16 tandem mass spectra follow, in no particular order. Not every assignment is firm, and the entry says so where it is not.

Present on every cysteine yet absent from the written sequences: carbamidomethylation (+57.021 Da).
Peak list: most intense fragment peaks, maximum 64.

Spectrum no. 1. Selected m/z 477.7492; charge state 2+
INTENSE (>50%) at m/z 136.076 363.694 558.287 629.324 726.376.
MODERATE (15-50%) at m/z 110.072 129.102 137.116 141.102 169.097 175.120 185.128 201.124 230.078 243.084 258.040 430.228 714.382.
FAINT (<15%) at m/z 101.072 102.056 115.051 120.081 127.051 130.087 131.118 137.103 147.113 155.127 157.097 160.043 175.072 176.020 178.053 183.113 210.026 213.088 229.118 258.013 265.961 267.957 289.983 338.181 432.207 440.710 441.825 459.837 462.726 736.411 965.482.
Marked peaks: y1 185.128, y4 430.228, y5 558.287, y6 629.324, y7 726.376, y7^2 363.694, b2 229.118, a2 201.124, Imm-Q 101.072
ID: LDPAQSASR(+10)
Confidence: high
Modified residues: a heavy SILAC label on R9
Protein: Spectrin alpha chain, non-erythrocytic 1 (SPTAN1, Q13813)
Protein positions: 1024-1032

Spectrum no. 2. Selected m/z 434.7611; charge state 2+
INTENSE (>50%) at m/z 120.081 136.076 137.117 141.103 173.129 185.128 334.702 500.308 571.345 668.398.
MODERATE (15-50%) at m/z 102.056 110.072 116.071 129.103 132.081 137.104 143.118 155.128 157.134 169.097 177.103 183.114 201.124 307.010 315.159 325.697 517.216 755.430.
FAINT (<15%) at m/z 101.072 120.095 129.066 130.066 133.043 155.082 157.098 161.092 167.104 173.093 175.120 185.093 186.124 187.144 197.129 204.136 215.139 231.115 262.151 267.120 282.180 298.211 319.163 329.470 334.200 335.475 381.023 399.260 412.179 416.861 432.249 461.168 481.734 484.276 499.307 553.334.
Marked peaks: y1 185.128, y2 298.211, y3 399.260, y4 500.308, y5 571.345, y6 668.398, y6^2 334.702, y7 755.430, b2 201.124, y5-H2O 553.334, y6-H2O^2 325.697, b2-H2O 183.114, a2 173.129, int PA-CO 141.103, int AT-H2O 155.082, int SP-CO 157.098, int PA 169.097, int AT 173.093, int SP 185.093, int TL-CO 187.144, int TL-H2O 197.129, int TL 215.139, int PATTL 484.276
ID: ISPATTLR(+10)
Confidence: high
Modified residues: a heavy SILAC label on R8
Protein: AT-rich interactive domain-containing protein 3B (ARID3B, Q8IVW6)
Protein positions: 380-387

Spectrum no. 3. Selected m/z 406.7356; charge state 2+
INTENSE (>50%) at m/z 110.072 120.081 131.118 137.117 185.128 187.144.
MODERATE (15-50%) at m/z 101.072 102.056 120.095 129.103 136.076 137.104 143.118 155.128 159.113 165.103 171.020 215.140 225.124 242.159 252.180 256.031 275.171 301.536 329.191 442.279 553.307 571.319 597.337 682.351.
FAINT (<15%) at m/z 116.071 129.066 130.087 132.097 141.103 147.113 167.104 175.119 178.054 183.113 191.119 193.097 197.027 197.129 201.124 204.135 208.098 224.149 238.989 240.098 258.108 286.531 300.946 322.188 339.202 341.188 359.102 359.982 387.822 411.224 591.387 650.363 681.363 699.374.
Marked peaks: y1 155.128, y2 242.159, y3 329.191, y4 442.279, y6 699.374, b5 571.319, y1-H2O 137.117, y2-H2O 224.149, y6-H2O 681.363, y6-NH3 682.351, y6-H2O^2 341.188, b2-NH3 225.124, b5-H2O 553.307, Imm-Q 101.072, Imm-E 102.056
ID: LQELSSK(+8)
Confidence: high
Modified residues: a heavy SILAC label on K7
Protein: Fatty acid synthase (FASN, P49327)
Protein positions: 2187-2193

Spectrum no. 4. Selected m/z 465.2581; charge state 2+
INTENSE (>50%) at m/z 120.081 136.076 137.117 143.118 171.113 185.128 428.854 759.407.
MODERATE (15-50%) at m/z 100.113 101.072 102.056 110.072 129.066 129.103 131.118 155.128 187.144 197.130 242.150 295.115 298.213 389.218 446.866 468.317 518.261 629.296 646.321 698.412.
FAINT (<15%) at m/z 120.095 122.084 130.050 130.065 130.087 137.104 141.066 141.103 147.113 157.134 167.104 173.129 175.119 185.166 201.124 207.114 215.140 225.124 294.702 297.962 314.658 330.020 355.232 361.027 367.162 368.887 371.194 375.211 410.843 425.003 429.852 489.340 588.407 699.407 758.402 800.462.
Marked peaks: y1 185.128, y2 242.150, y3 389.218, y4 518.261, y5 646.321, y6 759.407, b2 171.113, y2-NH3 225.124, y5-NH3 629.296, y5-H2O^2 314.658, a2 143.118, int LQE 371.194, Imm-Q 101.072, Imm-E 102.056, Imm-F 120.081
ID: AVLQEFGR(+10)
Confidence: high
Modified residues: a heavy SILAC label on R8
Protein: Dehydrogenase/reductase SDR family member 7 (DHRS7, Q9Y394)
Protein positions: 124-131

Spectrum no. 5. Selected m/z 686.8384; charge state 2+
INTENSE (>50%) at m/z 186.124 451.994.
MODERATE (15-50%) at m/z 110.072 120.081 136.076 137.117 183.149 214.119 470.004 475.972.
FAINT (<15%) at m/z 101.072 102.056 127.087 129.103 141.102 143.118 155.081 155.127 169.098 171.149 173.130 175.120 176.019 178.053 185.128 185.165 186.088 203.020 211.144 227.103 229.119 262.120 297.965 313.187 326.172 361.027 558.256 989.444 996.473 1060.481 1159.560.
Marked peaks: y1 155.127, y8 989.444, y9 1060.481, y10 1159.560, b2 214.119, b3 313.187, y1-H2O 137.117, y4-NH3 558.256, a2 186.124, Imm-E 102.056
ID: NVVAGEVEM(ox)SWK(+8)
Confidence: medium
Other contenders: NVVAGEVEMSW(ox)K(+8) (very low)

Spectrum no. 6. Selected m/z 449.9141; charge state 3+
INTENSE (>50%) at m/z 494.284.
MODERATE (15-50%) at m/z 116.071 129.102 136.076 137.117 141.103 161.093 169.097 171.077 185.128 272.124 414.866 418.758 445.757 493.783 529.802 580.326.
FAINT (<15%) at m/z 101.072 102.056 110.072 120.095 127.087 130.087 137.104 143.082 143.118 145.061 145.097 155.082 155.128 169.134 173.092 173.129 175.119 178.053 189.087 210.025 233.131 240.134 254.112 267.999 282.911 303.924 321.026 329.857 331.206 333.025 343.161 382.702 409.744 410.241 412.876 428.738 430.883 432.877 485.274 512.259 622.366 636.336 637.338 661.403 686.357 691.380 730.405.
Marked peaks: y1 185.128, y5 661.403, y5^2 331.206, y7^2 410.241, y8^2 445.757, y9^2 494.284, y10^2 529.802, y11^2 580.326, b2 189.087, y9-H2O^2 485.274, b2-H2O 171.077, b3-H2O 272.124, b4-H2O 343.161, a2 161.093, int APA 240.134
ID: TSTAPAASPNVR(+10)R(+10)
Confidence: high
Modified residues: a heavy SILAC label on R12 and a heavy SILAC label on R13
Protein: Pyruvate carboxylase, mitochondrial (PC, P11498)
Protein positions: 19-31

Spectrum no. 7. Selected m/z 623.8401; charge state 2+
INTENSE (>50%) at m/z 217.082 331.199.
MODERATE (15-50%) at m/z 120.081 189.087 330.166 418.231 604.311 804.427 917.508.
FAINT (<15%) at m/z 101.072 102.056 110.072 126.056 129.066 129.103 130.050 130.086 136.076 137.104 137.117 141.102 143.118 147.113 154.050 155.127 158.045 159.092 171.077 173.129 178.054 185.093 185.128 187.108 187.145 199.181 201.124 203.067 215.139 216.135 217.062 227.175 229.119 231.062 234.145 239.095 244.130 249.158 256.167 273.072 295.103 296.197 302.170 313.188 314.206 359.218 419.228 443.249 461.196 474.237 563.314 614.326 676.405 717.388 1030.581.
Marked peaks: -
ID: no confident match

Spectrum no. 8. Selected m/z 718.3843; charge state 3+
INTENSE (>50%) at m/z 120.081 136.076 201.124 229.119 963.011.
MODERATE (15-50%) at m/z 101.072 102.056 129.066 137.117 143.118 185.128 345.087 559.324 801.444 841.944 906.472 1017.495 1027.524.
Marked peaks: y1 185.128, y4 559.324, y6 801.444, y14^2 841.944, y15^2 906.472, y16^2 963.011, y17^2 1027.524, b2 229.119, a2 201.124, Imm-E 102.056, Imm-F 120.081
ID: VELESR(+10)LEGLTDEINFLR(+10)
Confidence: fairly high
Modified residues: a heavy SILAC label on R6 and a heavy SILAC label on R18
Protein: Keratin, type II cytoskeletal 8 (KRT8, P05787)
Protein positions: 208-225

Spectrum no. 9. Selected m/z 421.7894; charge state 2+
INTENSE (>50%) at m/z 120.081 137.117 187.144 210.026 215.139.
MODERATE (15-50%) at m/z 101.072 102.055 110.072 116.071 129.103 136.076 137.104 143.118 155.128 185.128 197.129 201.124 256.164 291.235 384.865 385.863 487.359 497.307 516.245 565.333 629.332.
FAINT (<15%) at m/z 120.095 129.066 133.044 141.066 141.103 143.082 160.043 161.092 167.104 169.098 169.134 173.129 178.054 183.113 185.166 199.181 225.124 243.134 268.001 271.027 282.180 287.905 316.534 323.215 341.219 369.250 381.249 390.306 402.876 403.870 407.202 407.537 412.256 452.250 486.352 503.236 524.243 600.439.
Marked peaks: y1 155.128, y2 291.235, y3 390.306, y4 487.359, y5 600.439, b2 243.134, y1-H2O 137.117, b2-H2O 225.124, a1 102.055, a2 215.139
ID: ELLPVK(+8)K(+8)
Confidence: medium

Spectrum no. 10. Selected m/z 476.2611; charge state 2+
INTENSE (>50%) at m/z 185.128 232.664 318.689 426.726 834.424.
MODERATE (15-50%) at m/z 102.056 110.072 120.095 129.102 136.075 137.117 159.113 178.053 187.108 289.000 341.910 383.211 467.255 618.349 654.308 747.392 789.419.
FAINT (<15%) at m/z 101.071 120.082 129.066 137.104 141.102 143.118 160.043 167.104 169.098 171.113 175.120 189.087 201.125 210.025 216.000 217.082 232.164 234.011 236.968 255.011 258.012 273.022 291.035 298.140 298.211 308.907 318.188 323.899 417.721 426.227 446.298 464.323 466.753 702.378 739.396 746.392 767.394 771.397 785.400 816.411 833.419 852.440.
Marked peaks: y1 185.128, y2 298.211, y3 464.323, y5^2 318.689, y6^2 383.211, y7 852.440, y7^2 426.726, b2 187.108, b6 654.308, b7 767.394, y7-H2O^2 417.721, b2-H2O 169.098, b3-H2O 298.140, a2 159.113, a7 739.396, parent-H2O^2 467.255, int SE-CO 189.087, int SE 217.082, Imm-E 102.056
ID: VSEGDR(+10)LR(+10)
Confidence: high
Modified residues: a heavy SILAC label on R6 and a heavy SILAC label on R8
Protein: Myosin-10 (MYH10, P35580)
Protein positions: 1268-1275

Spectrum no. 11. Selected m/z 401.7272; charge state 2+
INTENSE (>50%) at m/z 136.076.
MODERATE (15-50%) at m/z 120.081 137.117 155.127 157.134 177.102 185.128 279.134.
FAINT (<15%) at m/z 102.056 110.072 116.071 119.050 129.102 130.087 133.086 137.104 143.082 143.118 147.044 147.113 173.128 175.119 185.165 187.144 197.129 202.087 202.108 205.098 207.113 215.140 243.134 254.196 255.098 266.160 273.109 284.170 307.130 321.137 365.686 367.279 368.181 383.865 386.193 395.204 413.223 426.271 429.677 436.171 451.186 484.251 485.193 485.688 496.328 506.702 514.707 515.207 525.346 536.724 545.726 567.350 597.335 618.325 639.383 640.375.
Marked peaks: -
ID: none found

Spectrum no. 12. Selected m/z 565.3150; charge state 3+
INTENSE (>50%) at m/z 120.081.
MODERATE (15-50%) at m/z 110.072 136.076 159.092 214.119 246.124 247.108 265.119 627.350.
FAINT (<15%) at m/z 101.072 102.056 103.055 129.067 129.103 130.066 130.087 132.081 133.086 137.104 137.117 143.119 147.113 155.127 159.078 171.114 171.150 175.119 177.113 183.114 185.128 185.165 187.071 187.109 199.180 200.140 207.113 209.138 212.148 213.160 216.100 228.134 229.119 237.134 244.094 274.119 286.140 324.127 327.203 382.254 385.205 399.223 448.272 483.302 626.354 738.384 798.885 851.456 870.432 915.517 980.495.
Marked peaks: y1 155.127, y3 382.254, y4 483.302, y6 627.350, b2 214.119, b3 327.203, b6 626.354, y1-H2O 137.117, y7-NH3 738.384, Imm-Q 101.072, Imm-E 102.056
ID: VNIIGEVVDQGSTNLK(+8)
Confidence: fairly high
Modified residues: a heavy SILAC label on K16
Protein: Gamma-adducin (ADD3, Q9UEY8)
Protein positions: 192-207

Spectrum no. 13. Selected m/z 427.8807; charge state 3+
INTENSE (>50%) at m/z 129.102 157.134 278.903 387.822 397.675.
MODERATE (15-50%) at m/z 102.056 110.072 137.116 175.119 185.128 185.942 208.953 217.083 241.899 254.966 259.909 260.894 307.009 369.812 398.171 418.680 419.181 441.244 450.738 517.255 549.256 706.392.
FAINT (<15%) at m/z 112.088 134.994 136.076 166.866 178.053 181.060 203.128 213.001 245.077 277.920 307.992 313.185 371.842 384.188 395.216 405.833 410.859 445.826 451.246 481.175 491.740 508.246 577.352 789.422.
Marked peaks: y2 313.185, y3 441.244, y4 577.352, y5 706.392, y7^2 491.740, b2 185.128, b9^2 549.256, a2 157.134, Imm-E 102.056
ID: ALDEM(ox)EK(+8)QQR(+10)
Confidence: high
Modified residues: oxidation on M5, a heavy SILAC label on K7 and a heavy SILAC label on R10
Protein: Paraspeckle component 1 (PSPC1, Q8WXF1)
Protein positions: 281-290

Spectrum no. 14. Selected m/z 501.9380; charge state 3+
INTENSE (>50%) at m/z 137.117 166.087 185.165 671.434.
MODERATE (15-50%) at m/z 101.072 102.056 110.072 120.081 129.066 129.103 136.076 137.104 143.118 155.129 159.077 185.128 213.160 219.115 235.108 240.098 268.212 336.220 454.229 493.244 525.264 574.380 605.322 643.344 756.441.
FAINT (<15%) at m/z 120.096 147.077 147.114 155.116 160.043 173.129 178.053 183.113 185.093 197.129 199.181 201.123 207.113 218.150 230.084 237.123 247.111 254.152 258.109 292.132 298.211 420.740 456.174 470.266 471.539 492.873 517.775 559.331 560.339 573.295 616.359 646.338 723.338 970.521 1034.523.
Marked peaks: y1 185.128, y5 574.380, y6 671.434, y6^2 336.220, y9^2 517.775, b2 213.160, b4 470.266, b10-H2O^2 573.295, a2 185.165, Imm-Q 101.072, Imm-E 102.056
ID: IVEQDTM(ox)PPK(+8)GVR(+10)
Confidence: low

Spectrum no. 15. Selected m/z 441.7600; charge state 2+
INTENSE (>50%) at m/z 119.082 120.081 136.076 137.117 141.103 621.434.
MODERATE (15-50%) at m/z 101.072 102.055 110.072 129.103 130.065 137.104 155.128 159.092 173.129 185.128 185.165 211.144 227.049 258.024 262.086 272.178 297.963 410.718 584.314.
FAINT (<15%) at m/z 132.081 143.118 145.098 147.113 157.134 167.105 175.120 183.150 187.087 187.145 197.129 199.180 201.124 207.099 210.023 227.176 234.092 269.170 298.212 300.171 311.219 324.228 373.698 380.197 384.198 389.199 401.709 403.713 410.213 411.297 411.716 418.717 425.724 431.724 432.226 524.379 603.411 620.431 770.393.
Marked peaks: y1 185.128, y2 298.212, y3 411.297, y4 524.379, y5 621.434, y5^2 311.219, b2 262.086, a2 234.092
ID: TCPLLLR(+10)
Confidence: high
Modified residues: a heavy SILAC label on R7
Protein: Histone deacetylase complex subunit SAP18 (SAP18, O00422)
Protein positions: 25-31

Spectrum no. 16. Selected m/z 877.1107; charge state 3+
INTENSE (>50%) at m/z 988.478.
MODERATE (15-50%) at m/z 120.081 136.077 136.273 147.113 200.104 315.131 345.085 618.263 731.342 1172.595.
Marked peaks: y5 618.263, y6 731.342, y9 988.478, y11 1172.595, b2 200.104, b3 315.131
ID: AQDIEAGDGTTSVVIIAGSLLDSCTK(+8)
Confidence: low

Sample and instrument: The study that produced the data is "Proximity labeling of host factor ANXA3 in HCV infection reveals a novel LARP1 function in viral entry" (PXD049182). Recorded for this sample: organism: Homo sapiens; hepatitis C virus; strain: Huh7.5; material: cell lysate streptavidin pull-down; extract: biotinylated proteins, streptavidin enrichment, in-gel trypsin digest. Protein digestion was performed with trypsin. The mass spectrometer used was Q Exactive, with HCD as the fragmentation method.